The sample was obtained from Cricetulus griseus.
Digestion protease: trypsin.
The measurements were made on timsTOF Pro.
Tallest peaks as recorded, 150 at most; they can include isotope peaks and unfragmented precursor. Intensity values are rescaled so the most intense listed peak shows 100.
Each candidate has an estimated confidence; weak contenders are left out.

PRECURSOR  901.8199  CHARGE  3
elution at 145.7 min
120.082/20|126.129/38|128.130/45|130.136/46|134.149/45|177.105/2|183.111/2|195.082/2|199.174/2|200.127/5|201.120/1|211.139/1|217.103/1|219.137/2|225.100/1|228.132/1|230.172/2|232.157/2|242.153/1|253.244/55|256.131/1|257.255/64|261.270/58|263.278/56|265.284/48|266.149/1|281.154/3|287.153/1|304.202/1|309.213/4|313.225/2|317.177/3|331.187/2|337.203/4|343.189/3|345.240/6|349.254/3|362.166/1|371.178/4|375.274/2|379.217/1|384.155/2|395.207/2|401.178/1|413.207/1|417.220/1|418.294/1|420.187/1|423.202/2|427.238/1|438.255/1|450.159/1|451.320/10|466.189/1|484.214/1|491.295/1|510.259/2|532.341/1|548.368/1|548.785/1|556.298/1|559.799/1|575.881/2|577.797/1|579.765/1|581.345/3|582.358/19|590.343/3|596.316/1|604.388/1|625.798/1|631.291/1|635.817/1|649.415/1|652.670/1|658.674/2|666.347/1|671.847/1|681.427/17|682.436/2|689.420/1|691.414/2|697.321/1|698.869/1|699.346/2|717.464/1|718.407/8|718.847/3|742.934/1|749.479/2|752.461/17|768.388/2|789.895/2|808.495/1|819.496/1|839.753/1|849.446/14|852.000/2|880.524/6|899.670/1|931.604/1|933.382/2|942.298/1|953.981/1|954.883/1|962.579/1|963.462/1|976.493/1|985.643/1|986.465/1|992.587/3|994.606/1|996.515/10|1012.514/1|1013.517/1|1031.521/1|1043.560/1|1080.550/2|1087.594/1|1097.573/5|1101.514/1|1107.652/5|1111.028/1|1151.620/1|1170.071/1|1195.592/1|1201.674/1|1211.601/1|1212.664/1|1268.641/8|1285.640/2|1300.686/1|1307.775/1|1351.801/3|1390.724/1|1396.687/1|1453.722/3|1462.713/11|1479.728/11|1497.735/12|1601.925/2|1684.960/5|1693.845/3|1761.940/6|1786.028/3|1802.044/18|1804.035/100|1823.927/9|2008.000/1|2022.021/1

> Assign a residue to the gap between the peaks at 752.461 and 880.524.
They sit 128.063 apart, and that matches glutamine (Q) (residue mass 128.059).

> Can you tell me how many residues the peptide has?
Its length is 19 residues.

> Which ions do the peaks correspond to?
451.32 y1; 582.36 y2; 681.43 y3; 752.46 y4; 880.52 y5; 1107.65 y7; 1307.78 y9; 418.29 b1; 590.34 b3; 718.41 b4; 849.45 b5; 996.52 b6; 1097.57 b7; 1211.60 b8; 1268.64 b9; 1396.69 b10; 1497.74 b11; 1823.93 b14; 1479.73 b11-H2O; 401.18 internal-TNGQ; 420.19 internal-FTNG; 120.08 Imm-F; 126.13 tag reporter; 128.13 tag reporter; 130.14 tag reporter; 134.15 tag reporter; 682.44 y3 13C

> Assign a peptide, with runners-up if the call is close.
{"[+304.2071]-LGDQMFTNGQTVNLQAVMK[+304.2071]": "99%"}